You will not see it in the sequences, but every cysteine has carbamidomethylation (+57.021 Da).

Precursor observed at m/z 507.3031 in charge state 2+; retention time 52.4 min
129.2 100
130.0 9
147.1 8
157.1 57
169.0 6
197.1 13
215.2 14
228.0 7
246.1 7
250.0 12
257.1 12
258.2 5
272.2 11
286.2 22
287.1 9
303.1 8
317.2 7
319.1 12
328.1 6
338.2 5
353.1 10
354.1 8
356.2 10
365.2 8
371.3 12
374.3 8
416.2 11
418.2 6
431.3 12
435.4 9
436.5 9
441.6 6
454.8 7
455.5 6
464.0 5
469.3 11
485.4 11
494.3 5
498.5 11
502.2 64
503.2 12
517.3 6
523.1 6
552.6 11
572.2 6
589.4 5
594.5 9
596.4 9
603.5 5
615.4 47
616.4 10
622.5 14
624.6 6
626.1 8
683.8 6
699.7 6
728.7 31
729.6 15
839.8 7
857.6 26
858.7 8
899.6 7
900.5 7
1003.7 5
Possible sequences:
1) GVELLANAVK (high)
Formula: C45H80N12O14
Mass error: -0.0 ppm
Intensity explained: 54%
Backbone bonds with an ion: 7 of 9
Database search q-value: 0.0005
Species: Methylorubrum extorquens
Neutral mass: 1012.592 Da
Interpreted peaks: 147.1 y1 +K; 317.2 y3 +AV; 431.3 y4 +N; 502.2 y5 +A; 615.4 y6 +L; 728.7 y7 +L; 857.6 y8 +E; 157.1 b2 +GV; 286.2 b3 +E; 494.3 b5-H2O; 129.2 a2; 371.3 a4; 498.5 precursor-H2O^2; 503.2 y5+i; 616.4 y6+i; 729.6 y7+i; 858.7 y8+i

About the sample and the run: Source organism: Methylorubrum extorquens PA1. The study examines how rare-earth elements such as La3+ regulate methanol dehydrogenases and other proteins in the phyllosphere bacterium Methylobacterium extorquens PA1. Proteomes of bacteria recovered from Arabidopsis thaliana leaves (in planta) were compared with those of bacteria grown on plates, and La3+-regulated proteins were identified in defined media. Recorded for this sample: strain: PA1; material: bacterial cells; setting: in planta (Arabidopsis thaliana phyllosphere). Peptides were generated by digestion with trypsin. Mass spectrometer Orbitrap Fusion, fragmentation HCD. Low-resolution MS/MS; allow 0.5 m/z on fragment masses.